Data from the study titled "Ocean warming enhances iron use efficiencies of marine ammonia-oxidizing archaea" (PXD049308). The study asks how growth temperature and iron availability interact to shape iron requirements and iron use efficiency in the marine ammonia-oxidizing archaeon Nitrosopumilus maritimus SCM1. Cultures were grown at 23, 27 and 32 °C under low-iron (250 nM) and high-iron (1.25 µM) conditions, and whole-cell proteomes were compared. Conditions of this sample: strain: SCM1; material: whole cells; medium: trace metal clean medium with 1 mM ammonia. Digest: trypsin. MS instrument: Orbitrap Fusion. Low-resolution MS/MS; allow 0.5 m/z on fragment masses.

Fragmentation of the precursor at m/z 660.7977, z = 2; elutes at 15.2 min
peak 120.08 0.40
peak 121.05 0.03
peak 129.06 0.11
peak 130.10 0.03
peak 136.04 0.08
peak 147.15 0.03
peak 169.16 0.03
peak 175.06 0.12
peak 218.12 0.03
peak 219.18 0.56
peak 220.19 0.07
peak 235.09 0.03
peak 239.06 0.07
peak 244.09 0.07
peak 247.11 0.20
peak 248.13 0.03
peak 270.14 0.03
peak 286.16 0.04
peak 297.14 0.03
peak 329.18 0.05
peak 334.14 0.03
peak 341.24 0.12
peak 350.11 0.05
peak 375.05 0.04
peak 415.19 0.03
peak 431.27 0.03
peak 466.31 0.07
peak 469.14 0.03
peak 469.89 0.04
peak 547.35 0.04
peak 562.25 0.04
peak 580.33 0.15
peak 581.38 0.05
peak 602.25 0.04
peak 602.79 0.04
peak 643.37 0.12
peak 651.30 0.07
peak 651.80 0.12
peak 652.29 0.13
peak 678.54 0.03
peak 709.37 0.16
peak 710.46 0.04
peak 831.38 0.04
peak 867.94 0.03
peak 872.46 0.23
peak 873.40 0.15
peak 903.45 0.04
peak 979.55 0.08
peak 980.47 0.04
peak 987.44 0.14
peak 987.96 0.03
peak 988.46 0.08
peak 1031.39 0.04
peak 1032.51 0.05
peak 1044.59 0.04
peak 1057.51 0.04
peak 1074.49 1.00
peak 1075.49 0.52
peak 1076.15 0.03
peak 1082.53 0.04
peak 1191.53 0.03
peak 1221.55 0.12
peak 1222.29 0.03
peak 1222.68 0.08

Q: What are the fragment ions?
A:
175.06: y1+ +R
466.31: y3+ +YQ
580.33: y4+ +N
709.37: y5+ +E
872.46: y6+ +Y
987.44: y7+ +D
1074.49: y8+ +S
1221.55: y9+ +F
247.11: b2+ +VF
334.14: b3+ +S
286.16: y2-NH3+
562.25: y4-H2O+
1057.51: y8-NH3+
431.27: b4-H2O+
219.18: a2+
651.80: prec-H2O++
120.08: imm(F)
136.04: imm(Y)
581.38: y4+ iso1
710.46: y5+ iso1
873.40: y6+ iso1
1075.49: y8+ iso1

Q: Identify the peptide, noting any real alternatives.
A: VFSDYENYQR
Estimated confidence: high
Competing matches: none